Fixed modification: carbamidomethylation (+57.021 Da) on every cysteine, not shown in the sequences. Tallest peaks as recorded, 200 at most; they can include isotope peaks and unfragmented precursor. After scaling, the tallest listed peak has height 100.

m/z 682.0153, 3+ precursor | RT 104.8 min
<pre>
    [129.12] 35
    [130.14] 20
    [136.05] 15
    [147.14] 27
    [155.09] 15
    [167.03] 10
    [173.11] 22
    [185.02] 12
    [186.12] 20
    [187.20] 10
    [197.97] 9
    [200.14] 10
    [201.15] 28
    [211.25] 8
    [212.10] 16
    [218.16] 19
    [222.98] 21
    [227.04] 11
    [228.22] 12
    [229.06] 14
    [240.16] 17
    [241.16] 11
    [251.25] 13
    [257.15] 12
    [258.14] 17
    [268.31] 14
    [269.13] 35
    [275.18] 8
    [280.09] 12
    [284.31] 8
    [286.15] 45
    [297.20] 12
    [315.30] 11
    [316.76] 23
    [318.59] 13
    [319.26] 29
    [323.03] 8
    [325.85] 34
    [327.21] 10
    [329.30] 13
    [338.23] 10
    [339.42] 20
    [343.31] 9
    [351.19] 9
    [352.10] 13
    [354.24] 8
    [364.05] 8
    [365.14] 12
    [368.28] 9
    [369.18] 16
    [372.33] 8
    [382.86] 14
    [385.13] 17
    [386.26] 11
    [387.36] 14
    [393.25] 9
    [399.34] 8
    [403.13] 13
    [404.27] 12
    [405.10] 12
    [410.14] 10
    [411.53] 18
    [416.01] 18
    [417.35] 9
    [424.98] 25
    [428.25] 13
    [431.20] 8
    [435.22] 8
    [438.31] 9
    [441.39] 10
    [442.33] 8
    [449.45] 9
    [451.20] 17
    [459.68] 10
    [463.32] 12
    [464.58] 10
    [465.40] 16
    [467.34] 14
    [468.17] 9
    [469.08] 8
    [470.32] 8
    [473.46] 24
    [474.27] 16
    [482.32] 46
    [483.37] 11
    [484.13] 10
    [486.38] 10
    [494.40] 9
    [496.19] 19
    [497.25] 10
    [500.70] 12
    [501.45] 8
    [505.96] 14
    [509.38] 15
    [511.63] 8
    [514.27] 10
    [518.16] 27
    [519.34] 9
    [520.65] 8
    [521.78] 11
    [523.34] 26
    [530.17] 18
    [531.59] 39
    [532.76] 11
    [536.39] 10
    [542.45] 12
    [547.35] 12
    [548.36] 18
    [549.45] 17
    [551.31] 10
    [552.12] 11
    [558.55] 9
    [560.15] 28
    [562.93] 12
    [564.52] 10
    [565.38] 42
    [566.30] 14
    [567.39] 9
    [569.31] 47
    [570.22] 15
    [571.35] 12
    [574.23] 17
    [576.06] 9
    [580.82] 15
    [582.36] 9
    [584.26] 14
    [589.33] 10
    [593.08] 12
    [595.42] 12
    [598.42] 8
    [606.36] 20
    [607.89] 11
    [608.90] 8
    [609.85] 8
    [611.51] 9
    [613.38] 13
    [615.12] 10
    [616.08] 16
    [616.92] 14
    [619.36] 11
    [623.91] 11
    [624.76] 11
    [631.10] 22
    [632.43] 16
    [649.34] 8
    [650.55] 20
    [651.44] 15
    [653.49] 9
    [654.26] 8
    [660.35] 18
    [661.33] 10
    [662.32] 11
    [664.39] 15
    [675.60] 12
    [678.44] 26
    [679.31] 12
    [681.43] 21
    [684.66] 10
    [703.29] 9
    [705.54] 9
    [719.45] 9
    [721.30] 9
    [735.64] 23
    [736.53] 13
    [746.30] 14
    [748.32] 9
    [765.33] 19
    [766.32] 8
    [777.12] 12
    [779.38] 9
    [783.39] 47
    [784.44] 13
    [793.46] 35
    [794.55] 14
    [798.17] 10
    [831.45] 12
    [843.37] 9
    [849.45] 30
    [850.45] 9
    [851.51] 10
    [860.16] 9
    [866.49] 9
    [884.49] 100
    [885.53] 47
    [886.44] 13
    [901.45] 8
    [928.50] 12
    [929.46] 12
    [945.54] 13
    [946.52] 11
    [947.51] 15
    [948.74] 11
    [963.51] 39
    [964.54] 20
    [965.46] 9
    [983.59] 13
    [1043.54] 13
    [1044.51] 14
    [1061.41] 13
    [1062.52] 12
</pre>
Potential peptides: {"ERPLS[+79.9663]IGNNVTTLSYTAK": "99%"}
Modifications: phosphorylation on S5
Formula: C85H143N24O32P
Precursor mass error: +9.9 ppm
Intensity explained: 27%
Bond coverage: 10 of 17
Protein: Serine/threonine-protein kinase PKH3 (PKH3, Q03306)
Location: 692-709
Residues whose order the peaks leave open: E1-R2, P3-N8, T12-L13
Labelled peaks: 129.12 y(1)-H2O, 136.05 imm. Y, 147.14 y(1), 218.16 y(2), 258.14 a(2), 269.13 b(2)-NH3, 286.15 b(2), 319.26 y(3), 482.32 y(4), 483.37 y(4) M+1, 531.59 b(9) 2+, 565.38 b(5)-H3PO4, 566.30 b(5)-H3PO4 M+1, 569.31 y(5), 570.22 y(5) M+1, 580.82 b(10) 2+, 678.44 b(6)-H3PO4, 679.31 b(6)-H3PO4 M+1, 783.39 y(7), 784.44 y(7) M+1, 849.45 b(8)-H3PO4, 850.45 b(8)-H3PO4 M+1, 884.49 y(8), 885.53 y(8) M+1, 947.51 b(8), 963.51 b(9)-H3PO4, 964.54 b(9)-H3PO4 M+1, 983.59 y(9)

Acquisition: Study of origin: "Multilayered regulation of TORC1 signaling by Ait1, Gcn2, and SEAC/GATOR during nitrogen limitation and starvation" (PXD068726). The sample comes from Saccharomyces cerevisiae. Digestion enzyme: trypsin. Instrument of acquisition: Orbitrap Fusion Lumos. Fragments were measured at unit resolution, so match them within 0.5 m/z.